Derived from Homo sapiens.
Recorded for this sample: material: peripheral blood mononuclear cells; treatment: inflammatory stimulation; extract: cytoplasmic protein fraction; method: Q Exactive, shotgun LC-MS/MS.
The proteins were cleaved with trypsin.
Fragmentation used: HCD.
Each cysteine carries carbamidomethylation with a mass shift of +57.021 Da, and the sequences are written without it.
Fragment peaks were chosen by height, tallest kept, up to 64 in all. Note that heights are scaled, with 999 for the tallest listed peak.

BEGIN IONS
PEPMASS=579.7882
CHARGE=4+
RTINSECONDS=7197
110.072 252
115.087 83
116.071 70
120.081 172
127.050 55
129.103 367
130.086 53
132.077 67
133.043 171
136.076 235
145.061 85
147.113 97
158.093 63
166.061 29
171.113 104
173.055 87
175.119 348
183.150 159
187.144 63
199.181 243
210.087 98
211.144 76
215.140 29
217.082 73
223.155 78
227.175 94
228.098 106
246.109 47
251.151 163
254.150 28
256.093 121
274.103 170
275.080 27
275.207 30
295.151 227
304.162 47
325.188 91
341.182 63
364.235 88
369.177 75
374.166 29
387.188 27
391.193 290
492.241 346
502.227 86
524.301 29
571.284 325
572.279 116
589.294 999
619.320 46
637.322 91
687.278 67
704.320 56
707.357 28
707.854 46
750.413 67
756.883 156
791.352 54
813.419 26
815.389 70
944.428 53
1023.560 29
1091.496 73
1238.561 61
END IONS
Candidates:
- DGTIIHLKYPLNCSDPTSER (confidence 0.99)
Elemental formula: C99H158N28O34S
Calculated monoisotopic mass: 2315.1216 Da
Error: +0.9 ppm
Bond coverage: 11 of 19
Organism: Homo sapiens
Explained peaks:
110.072	imm H
133.043	imm C(cam)
136.076	imm Y
145.061	a2+
158.093	y1-NH3+
173.055	b2+
175.119	y1+
183.150	int(PL-CO)
187.144	int(TI-CO)
199.181	int(II-CO)
211.144	int(PL)
215.140	int(TI)
217.082	int(SE)
223.155	int(IH-CO)
227.175	int(II)
246.109	a3+
251.151	int(IH)
256.093	b3-H2O+
274.103	b3+
275.080	int(NC)
295.151	y5++
304.162	y2+
325.188	int(PLN)
364.235	int(IIH)
369.177	b4-H2O+
374.166	y3-NH3+
387.188	b4+
391.193	y3+
492.241	y4+
571.284	y5-H2O+
589.294	y5+
619.320	b6-H2O+
687.278	int(PLNCSD)
704.320	y6+
750.413	b7+
791.352	y7+
1023.560	b9-H2O+